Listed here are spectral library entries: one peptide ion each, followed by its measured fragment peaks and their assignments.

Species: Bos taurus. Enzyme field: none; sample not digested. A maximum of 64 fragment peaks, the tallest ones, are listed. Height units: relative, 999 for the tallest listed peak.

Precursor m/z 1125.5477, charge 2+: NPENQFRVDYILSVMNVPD
pic 136.075 / 25 imm(Y)
pic 231.097 / 448 y2+
pic 246.089 / 73 internal MN
pic 330.164 / 46 y3+
pic 341.144 / 26 b3+
pic 345.158 / 79 internal VMN
pic 432.190 / 49 internal SVMN
pic 531.257 / 78
pic 545.272 / 29
pic 644.342 / 38
pic 722.863 / 26
pic 772.876 / 25
pic 780.384 / 47
pic 789.390 / 22
pic 815.423 / 22
pic 815.914 / 22
pic 824.421 / 19
pic 829.919 / 26
pic 886.412 / 25 b7+
pic 904.443 / 22
pic 985.481 / 28 b8+
pic 986.475 / 31
pic 988.494 / 21
pic 1040.964 / 20
pic 1100.507 / 179 b9+
pic 1246.539 / 29 b10-NH3+
pic 1256.078 / 21
pic 1262.609 / 23
pic 1263.571 / 445 b10+
pic 1319.634 / 34
pic 1324.319 / 24
pic 1338.657 / 24
pic 1348.663 / 104 a11+
pic 1359.641 / 66
pic 1376.658 / 699 b11+
pic 1378.654 / 31
pic 1383.675 / 20
pic 1391.501 / 19
pic 1431.663 / 48
pic 1461.740 / 40 a12+
pic 1463.701 / 43
pic 1472.723 / 54 b12-NH3+
pic 1489.738 / 585 b12+
pic 1541.740 / 56
pic 1543.740 / 59
pic 1558.752 / 999 b13-H2O+
pic 1576.769 / 390 b13+
pic 1592.469 / 19
pic 1640.804 / 48
pic 1647.835 / 72 a14+
pic 1657.827 / 395 b14-H2O+
pic 1675.836 / 338 b14+
pic 1779.885 / 24
pic 1788.870 / 31 b15-H2O+
pic 1806.880 / 229 b15+
pic 1808.874 / 26
pic 1902.901 / 74 b16-H2O+
pic 1905.934 / 52
pic 1919.911 / 42
pic 1920.925 / 251 b16+
pic 1991.994 / 212 a17+
pic 2000.980 / 28
pic 2002.971 / 179 b17-NH3+
pic 2019.987 / 804 b17+
Chance of being right: 99%

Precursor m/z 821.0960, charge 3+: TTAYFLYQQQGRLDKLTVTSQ
pic 101.071 / 20 imm(Q)
pic 102.055 / 24
pic 110.071 / 49
pic 120.080 / 85 imm(F)
pic 129.102 / 80
pic 130.049 / 19 y1-NH3+
pic 130.086 / 53
pic 136.075 / 90 imm(Y)
pic 147.076 / 75 y1+
pic 157.096 / 26
pic 159.076 / 19
pic 169.133 / 20
pic 175.107 / 104 a2+
pic 185.091 / 170 b2-H2O+
pic 201.122 / 24 internal TV
pic 203.102 / 85 b2+
pic 207.112 / 30 internal AY-CO
pic 213.123 / 30
pic 233.164 / 20
pic 234.108 / 45 y2+
pic 235.107 / 20 internal AY
pic 256.128 / 213 b3-H2O+
pic 274.139 / 87 b3+
pic 311.137 / 65 internal YF
pic 335.155 / 40 y3+
pic 382.173 / 34 internal AYF
pic 409.206 / 44 a4+
pic 424.221 / 19 internal YFL
pic 437.201 / 39 b4+
pic 792.920 / 27 y14-NH3++
pic 793.409 / 20
pic 827.441 / 19
pic 861.636 / 20
pic 862.037 / 23
pic 862.438 / 27
pic 874.453 / 29 y8-NH3+
pic 891.461 / 25
pic 891.650 / 25
pic 905.656 / 21
pic 905.856 / 20
pic 906.453 / 22
pic 908.065 / 19
pic 931.503 / 28
pic 939.505 / 23 y16++
pic 951.276 / 37
pic 951.479 / 33
pic 1004.547 / 43
pic 1086.560 / 21
pic 1102.555 / 19
pic 1121.576 / 30 y19-NH3++
pic 1171.059 / 21
pic 1188.842 / 19
pic 1189.100 / 20
pic 1350.715 / 27
pic 1473.792 / 72 y13+
pic 1601.851 / 152 y14+
pic 1690.923 / 30
pic 1764.916 / 658 y15+
pic 1878.002 / 689 y16+
pic 2009.062 / 37
pic 2025.072 / 999 y17+
pic 2188.132 / 593 y18+
pic 2259.169 / 817 y19+
pic 2359.200 / 54
Chance of being right: 99%

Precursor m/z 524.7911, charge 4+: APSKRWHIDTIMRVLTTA
pic 101.070 / 30
pic 102.054 / 40
pic 110.071 / 161 imm(H)
pic 120.080 / 175
pic 129.102 / 746
pic 136.075 / 184
pic 141.102 / 66 a2+
pic 143.117 / 45
pic 155.080 / 35
pic 169.097 / 40 b2+
pic 171.112 / 33
pic 185.164 / 45
pic 191.102 / 73 y2+
pic 226.118 / 33
pic 240.133 / 46
pic 260.195 / 42
pic 366.186 / 41
pic 371.228 / 57
pic 419.758 / 35
pic 489.087 / 41
pic 492.300 / 38
pic 514.010 / 48
pic 515.784 / 45
pic 541.278 / 57
pic 660.377 / 61
pic 717.412 / 38
pic 728.422 / 30
pic 731.372 / 59
pic 741.427 / 45
pic 746.423 / 38
pic 754.555 / 37
pic 787.399 / 31
pic 818.957 / 39
pic 826.269 / 33
pic 828.330 / 35
pic 846.969 / 38
pic 857.542 / 73
pic 863.459 / 122 b7+
pic 898.502 / 33
pic 912.016 / 30 y15-H2O++
pic 912.491 / 30 y15-NH3++
pic 930.503 / 66
pic 948.546 / 71 a8+
pic 954.594 / 156
pic 976.544 / 241 b8+
pic 1005.283 / 34
pic 1051.651 / 111
pic 1091.570 / 148 b9+
pic 1192.622 / 90 b10+
pic 1212.596 / 133
pic 1592.839 / 203 b13+
pic 1634.624 / 93
pic 1691.907 / 240 b14+
pic 1719.944 / 68
pic 1804.997 / 842 b15+
pic 1816.999 / 127
pic 1862.012 / 330
pic 1888.027 / 999 b16-H2O+
pic 1906.036 / 957 b16+
pic 1963.069 / 193
pic 1989.073 / 619 b17-H2O+
pic 2007.093 / 290 b17+
pic 2034.095 / 94
pic 2060.112 / 160
Chance of being right: 99%

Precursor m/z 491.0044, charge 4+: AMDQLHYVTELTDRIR
pic 110.071 / 15 imm(H)
pic 127.086 / 108
pic 129.102 / 88
pic 136.075 / 21 imm(Y)
pic 175.089 / 84 a2+
pic 203.084 / 20 b2+
pic 222.655 / 15 y3++
pic 244.092 / 27 internal DQ
pic 249.070 / 18
pic 262.138 / 13
pic 321.128 / 36
pic 375.158 / 17
pic 387.234 / 16 y6++
pic 395.117 / 24
pic 395.163 / 118
pic 400.117 / 27
pic 401.119 / 251
pic 466.690 / 12
pic 471.273 / 12
pic 479.607 / 12
pic 481.113 / 14
pic 488.304 / 18
pic 492.764 / 15
pic 492.899 / 12
pic 494.237 / 13 internal DQLH
pic 502.280 / 23 y8++
pic 505.841 / 17
pic 518.229 / 16
pic 520.285 / 15
pic 521.935 / 15
pic 542.630 / 18
pic 543.289 / 21
pic 547.557 / 16
pic 548.261 / 12
pic 549.302 / 16
pic 561.778 / 17
pic 583.118 / 13
pic 588.784 / 14
pic 595.742 / 13
pic 607.829 / 14
pic 608.242 / 15
pic 613.270 / 13
pic 617.777 / 13
pic 630.654 / 18 y15+++
pic 640.709 / 14
pic 660.371 / 13 y5+
pic 676.086 / 17
pic 696.929 / 13
pic 697.915 / 14
pic 741.390 / 19
pic 765.210 / 14
pic 981.477 / 50
pic 1067.554 / 14
pic 1102.619 / 61 y9+
pic 1265.679 / 169 y10+
pic 1402.738 / 370 y11+
pic 1515.827 / 140 y12+
pic 1626.849 / 79 y13-NH3+
pic 1741.888 / 62 y14-NH3+
pic 1758.905 / 999 y14+
pic 1860.214 / 17
pic 1889.947 / 358 y15+
pic 1891.943 / 39
pic 1898.539 / 17
Chance of being right: 99%

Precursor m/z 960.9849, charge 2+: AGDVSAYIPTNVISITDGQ
pic 122.081 / 22
pic 133.085 / 20
pic 136.075 / 23 imm(Y)
pic 143.265 / 20
pic 145.919 / 24
pic 147.076 / 109 y1+
pic 150.220 / 20
pic 151.986 / 21
pic 168.465 / 22
pic 176.663 / 25
pic 187.071 / 29 y2-NH3+
pic 201.122 / 56 internal IS
pic 204.098 / 130 y2+
pic 204.991 / 27
pic 244.092 / 45 b3+
pic 259.538 / 33
pic 313.148 / 41 internal PTN
pic 319.124 / 50 y3+
pic 322.139 / 40 internal SAY
pic 334.249 / 27
pic 343.162 / 42 b4+
pic 359.156 / 38 internal GDVS
pic 362.572 / 26
pic 384.152 / 77
pic 395.192 / 31
pic 402.161 / 75 y4-H2O+
pic 412.186 / 41 b5-H2O+
pic 412.218 / 122 internal PTNV
pic 420.170 / 184 y4+
pic 430.192 / 47 b5+
pic 435.220 / 41 internal SAYI
pic 435.515 / 32
pic 446.835 / 35
pic 501.231 / 80 b6+
pic 525.300 / 150 internal PTNVI
pic 533.256 / 45 y5+
pic 547.213 / 68
pic 593.252 / 42
pic 594.323 / 153
pic 612.337 / 79 internal PTNVIS
pic 620.288 / 118 y6+
pic 636.298 / 60 a7+
pic 646.285 / 69 b7-H2O+
pic 659.340 / 55
pic 664.290 / 310 b7+
pic 678.307 / 89
pic 695.371 / 42
pic 707.405 / 258
pic 733.368 / 92 y7+
pic 749.385 / 67 a8+
pic 759.362 / 74 b8-H2O+
pic 777.373 / 362 b8+
pic 830.448 / 46
pic 941.493 / 115
pic 998.509 / 87
pic 1025.498 / 58
pic 1126.560 / 115 y11-H2O+
pic 1130.435 / 70
pic 1144.581 / 999 y11+
pic 1188.585 / 60 b12+
pic 1257.663 / 73 y12+
pic 1408.376 / 56
pic 1523.714 / 52
pic 1535.341 / 50
Chance of being right: 99%